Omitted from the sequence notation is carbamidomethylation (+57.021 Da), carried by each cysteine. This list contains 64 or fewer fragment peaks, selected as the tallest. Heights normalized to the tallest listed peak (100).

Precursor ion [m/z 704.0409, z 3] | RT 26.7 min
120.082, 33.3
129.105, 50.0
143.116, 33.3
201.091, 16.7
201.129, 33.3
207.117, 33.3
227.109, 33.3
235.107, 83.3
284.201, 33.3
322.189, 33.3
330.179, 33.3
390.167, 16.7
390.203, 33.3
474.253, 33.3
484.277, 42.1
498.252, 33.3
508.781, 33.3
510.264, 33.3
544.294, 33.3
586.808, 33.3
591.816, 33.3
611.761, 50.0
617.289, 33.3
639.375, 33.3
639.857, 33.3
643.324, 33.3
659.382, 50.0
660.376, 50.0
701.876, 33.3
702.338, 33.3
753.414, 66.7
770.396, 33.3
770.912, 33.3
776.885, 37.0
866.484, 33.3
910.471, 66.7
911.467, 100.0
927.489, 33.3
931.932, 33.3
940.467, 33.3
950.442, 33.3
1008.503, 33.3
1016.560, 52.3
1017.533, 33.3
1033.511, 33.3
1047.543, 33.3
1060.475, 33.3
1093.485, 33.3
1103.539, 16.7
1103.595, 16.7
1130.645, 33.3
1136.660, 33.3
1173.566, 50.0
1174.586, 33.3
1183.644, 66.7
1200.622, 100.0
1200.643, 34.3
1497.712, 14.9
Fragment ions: [(1200.622, "y11"), (910.471, "b9"), (1016.560, "y9"), (659.382, "y6"), (484.277, "b5"), (143.116, "a2"), (284.201, "b3"), (390.203, "y3"), (508.781, "y9²⁺"), (591.816, "y11-H2O²⁺"), (770.396, "y14²⁺"), (1103.595, "y10")]
Proposed peptide: AVLEASPEIPSPM[Oxidation]IGIVENK, 0.90
Elemental formula: C93H156N22O31S
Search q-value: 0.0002
Measured neutral mass: 2109.101 Da

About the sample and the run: Sample conditions: organism: Schwanniomyces etchellsii; strain: CECT 11406; material: yeast cells. Digestion was done with trypsin. Run on TripleTOF 6600+.